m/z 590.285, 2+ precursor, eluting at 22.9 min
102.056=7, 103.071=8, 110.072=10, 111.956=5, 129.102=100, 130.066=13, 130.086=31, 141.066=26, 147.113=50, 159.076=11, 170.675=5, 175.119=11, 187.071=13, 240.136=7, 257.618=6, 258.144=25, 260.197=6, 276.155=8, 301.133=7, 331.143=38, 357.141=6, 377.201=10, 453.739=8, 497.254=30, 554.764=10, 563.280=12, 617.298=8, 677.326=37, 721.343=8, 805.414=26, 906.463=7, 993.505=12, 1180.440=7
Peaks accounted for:
* 147.113 = y1
* 276.155 = y2
* 377.201 = y3
* 563.280 = y4
* 677.326 = y5
* 805.414 = y6
* 906.463 = y7
* 453.739 = y7^2
* 993.505 = y8
* 497.254 = y8^2
* 554.764 = y9^2
* 187.071 = b2
* 617.298 = b6
* 129.102 = y1-H2O
* 130.086 = y1-NH3
* 258.144 = y2-H2O
* 357.141 = b4-H2O
* 159.076 = a2
* 102.056 = E immonium
Candidate sequences: {"ADSTKNWTEK": "near certain"}
Modified residues: none
Calculated monoisotopic mass: 1178.5568 Da
Explained intensity: 72%
Bond coverage: 9 of 9
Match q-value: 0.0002
Protein match: Endophilin-B2 (SH3GLB2, Q9NR46)
Position in protein: 46-55
Taxon: Homo sapiens
Residues the ladder does not order: none

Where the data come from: The sample was obtained from Homo sapiens. The sample: run type: fraction series; material: kidney cortex biopsy, pooled; fraction: gel slice 14. The digesting enzyme was trypsin. Measurements were performed with Q Exactive HF as the instrument.